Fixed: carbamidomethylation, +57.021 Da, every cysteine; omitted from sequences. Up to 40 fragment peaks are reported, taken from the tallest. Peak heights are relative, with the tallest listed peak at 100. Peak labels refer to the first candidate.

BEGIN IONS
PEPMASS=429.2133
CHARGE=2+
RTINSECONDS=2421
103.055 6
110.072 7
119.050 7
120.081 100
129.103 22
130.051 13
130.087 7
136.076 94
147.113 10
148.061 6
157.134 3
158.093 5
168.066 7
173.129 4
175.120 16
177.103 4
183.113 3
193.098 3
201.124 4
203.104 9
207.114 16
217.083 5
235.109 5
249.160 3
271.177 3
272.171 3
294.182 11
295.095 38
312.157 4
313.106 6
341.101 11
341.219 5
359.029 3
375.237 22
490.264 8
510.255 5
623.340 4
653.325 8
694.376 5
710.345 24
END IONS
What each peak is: y1 175.12, y3 375.24, y4 490.26, y5 653.33, y6 710.35, y1-NH3 158.09, y2-NH3 271.18, a2 177.10, internal SL-CO 173.13, internal SL-H2O 183.11, internal SL 201.12, immonium F 120.08, immonium Y 136.08
ID: FGYDSLR, 0.99
Molecular formula: C39H56N10O12
Precursor mass error: +4.8 ppm
Explained intensity: 57%
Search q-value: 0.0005
Precursor neutral mass: 856.412 Da

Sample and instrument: Experimental condition: material: cell pellet. Enzyme: trypsin. Measurements were performed with Q Exactive as the instrument.